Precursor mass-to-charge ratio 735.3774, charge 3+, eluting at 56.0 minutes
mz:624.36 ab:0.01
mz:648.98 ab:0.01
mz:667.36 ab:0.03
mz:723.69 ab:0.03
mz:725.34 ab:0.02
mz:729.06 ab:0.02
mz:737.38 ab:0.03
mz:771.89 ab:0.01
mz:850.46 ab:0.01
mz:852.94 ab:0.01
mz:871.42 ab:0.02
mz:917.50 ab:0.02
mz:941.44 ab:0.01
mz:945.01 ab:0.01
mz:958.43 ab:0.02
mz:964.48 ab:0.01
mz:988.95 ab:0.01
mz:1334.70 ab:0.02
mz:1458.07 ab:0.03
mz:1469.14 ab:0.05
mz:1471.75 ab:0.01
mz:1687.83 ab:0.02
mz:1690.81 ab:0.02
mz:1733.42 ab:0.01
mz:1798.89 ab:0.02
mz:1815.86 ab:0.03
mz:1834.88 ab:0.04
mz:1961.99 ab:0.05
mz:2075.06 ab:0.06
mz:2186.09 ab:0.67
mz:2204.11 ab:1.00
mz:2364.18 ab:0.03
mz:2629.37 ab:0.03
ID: ELKEQQDSPGNKDFLQSLK
P(correct): 90%
PTMs: none
Formula: C95H154N26O34
Error: -0.8 ppm
Matched intensity: 53%
Bonds covered: 6 of 18
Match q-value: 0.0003
Protein: Alpha-2-antiplasmin (SERPINF2, P08697)
Protein's organism: Homo sapiens
Observed mass: 2203.110 Da
Assignments: 2204.11 precursor, 2075.06 y18, 1961.99 y17, 667.36 y12 2+, 1815.86 y16-H2O, 1687.83 y15-NH3, 871.42 b7, 958.43 b8, 941.44 b8-NH3, 852.94 y15 2+, 850.46 y7

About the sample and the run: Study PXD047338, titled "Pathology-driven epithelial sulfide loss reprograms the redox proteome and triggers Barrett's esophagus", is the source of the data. The material is from Homo sapiens. Digested with trypsin. Data acquired on timsTOF Pro 2.